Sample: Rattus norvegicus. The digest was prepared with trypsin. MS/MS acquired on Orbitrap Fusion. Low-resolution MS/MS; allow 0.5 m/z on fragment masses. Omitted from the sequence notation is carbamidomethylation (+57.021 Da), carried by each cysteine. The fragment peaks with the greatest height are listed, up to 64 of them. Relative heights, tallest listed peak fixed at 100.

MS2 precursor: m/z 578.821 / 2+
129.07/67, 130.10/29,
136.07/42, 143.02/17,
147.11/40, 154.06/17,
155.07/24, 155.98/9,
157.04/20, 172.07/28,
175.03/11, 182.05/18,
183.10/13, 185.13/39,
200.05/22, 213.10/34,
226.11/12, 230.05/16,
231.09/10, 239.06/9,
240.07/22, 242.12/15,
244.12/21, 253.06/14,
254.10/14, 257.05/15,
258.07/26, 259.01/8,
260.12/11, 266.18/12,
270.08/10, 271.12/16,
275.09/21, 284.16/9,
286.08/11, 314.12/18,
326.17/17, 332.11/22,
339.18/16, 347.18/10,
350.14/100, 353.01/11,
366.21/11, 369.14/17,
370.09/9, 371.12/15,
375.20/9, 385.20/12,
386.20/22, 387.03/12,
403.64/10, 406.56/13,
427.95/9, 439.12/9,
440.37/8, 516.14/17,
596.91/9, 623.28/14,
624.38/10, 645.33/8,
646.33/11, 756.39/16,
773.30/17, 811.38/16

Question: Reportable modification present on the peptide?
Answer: No, none to report.

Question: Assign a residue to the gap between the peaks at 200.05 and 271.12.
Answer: The step is 71.07; alanine (A) has residue mass 71.04 and matches it.

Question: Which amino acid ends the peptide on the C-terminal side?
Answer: That is lysine (K).

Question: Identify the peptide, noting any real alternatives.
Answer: QAAIQELQQK, probability 0.99

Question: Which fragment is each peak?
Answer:
129.07,y1-H2O
147.11,y1
172.07,a2
182.05,b2-H2O
200.05,b2
253.06,b3-H2O
254.10,b3-NH3
257.05,y2-H2O
258.07,y2-NH3
271.12,b3
275.09,y2
366.21,b4-H2O
385.20,y3-H2O
516.14,y4
623.28,b6-H2O
645.33,y5
773.30,y6